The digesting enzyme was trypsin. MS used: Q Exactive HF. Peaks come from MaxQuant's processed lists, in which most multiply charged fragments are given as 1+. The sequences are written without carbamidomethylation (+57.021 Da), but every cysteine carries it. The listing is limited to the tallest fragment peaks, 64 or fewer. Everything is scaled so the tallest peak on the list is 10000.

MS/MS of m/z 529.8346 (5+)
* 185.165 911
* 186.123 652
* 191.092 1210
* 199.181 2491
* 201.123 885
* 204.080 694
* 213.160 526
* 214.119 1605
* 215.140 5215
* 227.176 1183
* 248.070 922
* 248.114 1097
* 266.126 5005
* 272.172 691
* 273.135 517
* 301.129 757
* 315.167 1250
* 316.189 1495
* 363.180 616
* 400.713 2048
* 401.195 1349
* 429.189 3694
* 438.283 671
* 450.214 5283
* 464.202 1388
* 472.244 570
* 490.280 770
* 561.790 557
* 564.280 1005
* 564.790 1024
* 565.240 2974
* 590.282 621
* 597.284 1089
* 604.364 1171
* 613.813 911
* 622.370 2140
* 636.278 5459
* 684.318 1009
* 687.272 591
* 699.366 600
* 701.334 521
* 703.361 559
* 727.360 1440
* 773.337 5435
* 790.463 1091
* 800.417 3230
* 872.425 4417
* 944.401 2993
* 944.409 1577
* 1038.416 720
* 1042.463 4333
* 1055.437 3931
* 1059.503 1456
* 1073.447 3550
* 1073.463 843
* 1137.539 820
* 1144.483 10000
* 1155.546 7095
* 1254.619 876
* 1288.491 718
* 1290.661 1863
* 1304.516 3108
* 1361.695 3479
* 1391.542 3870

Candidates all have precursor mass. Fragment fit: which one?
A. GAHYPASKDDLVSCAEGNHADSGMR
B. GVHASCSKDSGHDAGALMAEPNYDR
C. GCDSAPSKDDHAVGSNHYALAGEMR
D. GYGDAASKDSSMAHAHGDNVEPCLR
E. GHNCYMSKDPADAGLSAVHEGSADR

The answer is A, GAHYPASKDDLVSCAEGNHADSGMR.

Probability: 99%
Peak assignments: 185.17 = int LV-CO | 213.16 = int LV | 248.07 = int SC | 248.11 = b3-H2O+ | 266.13 = b3+ | 273.14 = int HY-CO | 301.13 = int HY | 363.18 = y3+ | 401.20 = a4+ | 429.19 = b4+ | 450.21 = y4+ | 472.24 = int KDDL | 565.24 = y5+ | 597.28 = b6+ | 636.28 = y6+ | 684.32 = b7+ | 687.27 = y13-H2O++ | 773.34 = y7+ | 944.40 = y9+ | 1042.46 = b10+ | 1055.44 = y10-H2O+ | 1073.45 = y10+ | 1137.54 = b11-H2O+ | 1144.48 = y11+ | 1155.55 = b11+ | 1254.62 = b12+ | 1304.52 = y12+ | 1391.54 = y13+